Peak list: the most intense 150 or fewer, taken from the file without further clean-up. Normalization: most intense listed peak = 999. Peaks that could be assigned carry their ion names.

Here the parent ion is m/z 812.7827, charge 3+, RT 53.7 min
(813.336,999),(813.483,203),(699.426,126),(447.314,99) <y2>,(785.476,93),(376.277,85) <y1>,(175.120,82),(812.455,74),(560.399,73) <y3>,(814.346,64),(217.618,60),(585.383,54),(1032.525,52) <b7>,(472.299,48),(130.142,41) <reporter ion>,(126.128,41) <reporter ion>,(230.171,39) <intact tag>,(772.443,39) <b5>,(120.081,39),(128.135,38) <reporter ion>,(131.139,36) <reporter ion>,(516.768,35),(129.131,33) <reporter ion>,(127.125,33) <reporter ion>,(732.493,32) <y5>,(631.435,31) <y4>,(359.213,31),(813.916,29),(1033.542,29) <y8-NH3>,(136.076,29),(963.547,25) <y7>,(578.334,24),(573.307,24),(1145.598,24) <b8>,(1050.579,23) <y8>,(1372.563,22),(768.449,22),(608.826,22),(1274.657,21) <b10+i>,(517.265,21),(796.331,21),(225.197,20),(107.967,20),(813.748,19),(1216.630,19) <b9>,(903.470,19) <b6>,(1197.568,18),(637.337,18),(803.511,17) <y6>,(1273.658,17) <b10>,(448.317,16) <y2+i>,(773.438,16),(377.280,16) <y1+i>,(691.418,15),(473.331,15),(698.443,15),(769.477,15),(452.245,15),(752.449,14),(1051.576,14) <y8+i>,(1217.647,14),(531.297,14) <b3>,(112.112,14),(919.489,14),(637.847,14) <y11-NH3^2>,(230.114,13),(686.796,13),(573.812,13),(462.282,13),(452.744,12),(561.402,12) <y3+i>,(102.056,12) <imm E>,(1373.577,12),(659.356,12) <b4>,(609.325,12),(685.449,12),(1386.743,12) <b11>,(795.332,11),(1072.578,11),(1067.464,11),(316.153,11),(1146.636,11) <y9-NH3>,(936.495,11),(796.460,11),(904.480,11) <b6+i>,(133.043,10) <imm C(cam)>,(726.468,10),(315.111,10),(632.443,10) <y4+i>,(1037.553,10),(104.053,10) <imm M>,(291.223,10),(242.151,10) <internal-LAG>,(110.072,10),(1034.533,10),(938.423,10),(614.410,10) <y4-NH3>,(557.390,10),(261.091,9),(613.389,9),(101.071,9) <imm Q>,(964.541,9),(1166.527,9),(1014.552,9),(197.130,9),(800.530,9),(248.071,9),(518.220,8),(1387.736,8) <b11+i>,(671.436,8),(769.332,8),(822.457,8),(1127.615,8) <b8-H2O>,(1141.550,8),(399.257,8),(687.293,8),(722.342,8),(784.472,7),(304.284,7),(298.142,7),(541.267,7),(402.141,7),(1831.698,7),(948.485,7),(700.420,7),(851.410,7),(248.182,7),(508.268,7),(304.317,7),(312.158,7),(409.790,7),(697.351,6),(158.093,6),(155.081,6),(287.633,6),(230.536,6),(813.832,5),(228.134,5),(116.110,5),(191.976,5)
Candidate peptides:
1. (+229.16)-SVDQLMELAGLSC(+57.02)ATAIAK(+229.16) (confidence 0.99)
Mods: a TMT 6/10/11-plex tag on the N-terminus, carbamidomethylation on C13 and a TMT 6/10/11-plex tag on K19
Formula: C99[13C]8H184N24[15N]2O33S2
Matched intensity: 27%
Organism: Rattus norvegicus
Precursor neutral mass: 2435.326 Da
Termini: one end was not made by the enzyme
Residues the ladder does not order: S1-D3

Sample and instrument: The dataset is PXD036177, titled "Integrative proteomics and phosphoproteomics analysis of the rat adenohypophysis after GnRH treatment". The origin of the sample is Rattus norvegicus. Conditions of this sample: material: adenohypophysis; multiplexed conditions: negative control and GnRH (gonadorelin) treated. The digest was prepared with trypsin. The measurements used Q Exactive HF as the mass spectrometer and HCD for fragmentation.